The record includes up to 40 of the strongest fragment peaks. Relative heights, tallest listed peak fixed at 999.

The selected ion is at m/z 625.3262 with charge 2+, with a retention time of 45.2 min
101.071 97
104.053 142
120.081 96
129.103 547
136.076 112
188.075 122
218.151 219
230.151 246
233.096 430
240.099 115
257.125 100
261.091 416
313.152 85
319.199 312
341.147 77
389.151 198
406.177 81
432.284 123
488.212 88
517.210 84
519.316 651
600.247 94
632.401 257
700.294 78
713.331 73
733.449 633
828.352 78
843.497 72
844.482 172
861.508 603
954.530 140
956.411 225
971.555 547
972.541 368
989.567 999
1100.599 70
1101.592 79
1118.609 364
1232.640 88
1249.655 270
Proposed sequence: MEQQTISITKA, 0.99
Monoisotopic mass: 1248.6384 Da
Cleavages seen: 9 of 10
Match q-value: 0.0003
From protein: DNA replication licensing factor MCM6 (MCM6, Q14566)
Residues: 477-487
Protein's organism: Homo sapiens
Residues whose order the peaks leave open: K10-A11
Peak identities:
imm(Q): 101.07
imm(M): 104.05
y2: 218.15
int. TK: 230.15
a2: 233.10
int. QQ: 257.13
b2: 261.09
y3: 319.20
b3: 389.15
y4: 432.28
b4: 517.21
y5: 519.32
b5-18: 600.25
y6: 632.40
b6-18: 713.33
y7: 733.45
y8-18: 843.50
y8-17: 844.48
y8: 861.51
y9-18: 971.56
y9-17: 972.54
y9: 989.57
y10-18: 1100.60
y10-17: 1101.59
y10: 1118.61
precursor: 1249.66

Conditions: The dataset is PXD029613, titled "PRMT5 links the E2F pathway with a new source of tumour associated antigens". Sample species: Homo sapiens. Conditions of this sample: strain: HCT116; material: colon cancer cells. The peptides under study were measured in the absence of a protease digestion step. The mass spectrometer was Orbitrap Fusion Lumos.